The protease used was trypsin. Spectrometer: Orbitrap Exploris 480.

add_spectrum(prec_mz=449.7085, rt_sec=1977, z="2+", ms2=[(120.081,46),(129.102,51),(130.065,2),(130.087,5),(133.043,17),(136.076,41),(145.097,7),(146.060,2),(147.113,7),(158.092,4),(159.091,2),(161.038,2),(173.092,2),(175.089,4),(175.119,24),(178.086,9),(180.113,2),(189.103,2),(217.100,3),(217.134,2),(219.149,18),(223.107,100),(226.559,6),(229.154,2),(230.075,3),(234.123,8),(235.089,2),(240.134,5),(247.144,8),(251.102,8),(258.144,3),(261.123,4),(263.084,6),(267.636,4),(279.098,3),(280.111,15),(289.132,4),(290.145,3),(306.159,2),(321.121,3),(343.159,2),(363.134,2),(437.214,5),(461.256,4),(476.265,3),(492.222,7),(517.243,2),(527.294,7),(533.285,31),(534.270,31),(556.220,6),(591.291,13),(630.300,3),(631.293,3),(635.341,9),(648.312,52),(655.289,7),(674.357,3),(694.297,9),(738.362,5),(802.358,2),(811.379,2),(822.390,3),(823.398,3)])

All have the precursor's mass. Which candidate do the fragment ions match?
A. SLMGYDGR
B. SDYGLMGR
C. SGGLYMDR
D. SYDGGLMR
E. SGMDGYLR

SYDGGLMR, listed as D. Looking at matched b and y ions, we get 2 for A, 4 for B, 3 for C, 7 for D and 2 for E.

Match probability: 99%
Peak identities: 136.076 -> imm Y; 158.092 -> y1-17; 175.119 -> y1; 223.107 -> a2; 230.075 -> int. DGG; 251.102 -> b2; 279.098 -> int. YD; 289.132 -> y2-17; 306.159 -> y2; 343.159 -> int. DGGL; 476.265 -> y4; 533.285 -> y5; 630.300 -> y6-18; 648.312 -> y6; 811.379 -> y7